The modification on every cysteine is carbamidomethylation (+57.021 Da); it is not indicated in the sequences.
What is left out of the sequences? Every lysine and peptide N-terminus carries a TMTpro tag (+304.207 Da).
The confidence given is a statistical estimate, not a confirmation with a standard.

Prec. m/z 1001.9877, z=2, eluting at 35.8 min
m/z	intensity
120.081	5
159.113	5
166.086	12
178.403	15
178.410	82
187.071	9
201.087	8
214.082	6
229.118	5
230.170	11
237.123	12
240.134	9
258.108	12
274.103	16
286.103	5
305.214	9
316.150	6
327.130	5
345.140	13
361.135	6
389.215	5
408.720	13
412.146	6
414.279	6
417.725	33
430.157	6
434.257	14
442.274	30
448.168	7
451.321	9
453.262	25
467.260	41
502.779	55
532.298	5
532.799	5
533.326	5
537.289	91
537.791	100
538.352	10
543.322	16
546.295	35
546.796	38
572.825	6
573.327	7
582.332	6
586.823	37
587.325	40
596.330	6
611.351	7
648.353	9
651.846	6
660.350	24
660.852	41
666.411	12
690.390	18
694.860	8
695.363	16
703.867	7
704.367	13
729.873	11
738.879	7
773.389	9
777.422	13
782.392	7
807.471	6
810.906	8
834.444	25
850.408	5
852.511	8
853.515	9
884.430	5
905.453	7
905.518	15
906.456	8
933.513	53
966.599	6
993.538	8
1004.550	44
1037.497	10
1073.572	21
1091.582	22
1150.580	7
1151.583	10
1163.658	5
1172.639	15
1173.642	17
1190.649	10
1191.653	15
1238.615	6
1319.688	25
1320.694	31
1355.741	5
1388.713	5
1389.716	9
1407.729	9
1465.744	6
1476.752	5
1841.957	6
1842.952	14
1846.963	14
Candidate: HTFSGVASVESSSGEAF, probability 0.99
Mods: only the fixed ones
Calculated monoisotopic mass: 2001.9604 Da
Error: +0.2 ppm
Matched intensity: 53%
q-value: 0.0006
Species: Bos taurus
Cleavage: one end was not made by the enzyme
Residues the ladder does not order: S12-E15
Peak assignments: immonium F 120.08 | y1 166.09 | y2 237.12 | GEA internal 258.11 | SGE internal 274.10 | cleaved tag 305.21 | SVE internal 316.15 | SGEA internal 345.14 | SSGE internal 361.14 | a1 414.28 | b1 442.27 | b8-H2O(2+) 537.29 | b8-H2O(2+)+i 537.79 | b2 543.32 | b8(2+) 546.30 | b8(2+)+i 546.80 | b9-H2O(2+) 586.82 | b9-H2O(2+)+i 587.33 | b10(2+) 660.35 | b3 690.39 | b11-H2O(2+) 694.86 | b11(2+) 703.87 | b4 777.42 | b5 834.44 | a6 905.52 | b6 933.51 | b7 1004.55 | b8-H2O 1073.57 | b8 1091.58 | b9-H2O 1172.64 | b9-H2O+i 1173.64 | b9 1190.65 | b10 1319.69 | b10+i 1320.69 | b11-H2O 1388.71

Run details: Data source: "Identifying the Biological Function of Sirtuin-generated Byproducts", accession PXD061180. Organism of origin: Homo sapiens. Sample conditions: strain: HCT116; material: cell lysate; extract: soluble fraction after 48-58 °C heat gradient; multiplexed treatments: water control, O-acetyl-ADP-ribose, ADP-ribose, nicotinamide, NAD, AMP (1 mM each). Enzyme used for proteolysis: trypsin. Recorded with HCD fragmentation (instrument: Orbitrap Fusion Lumos).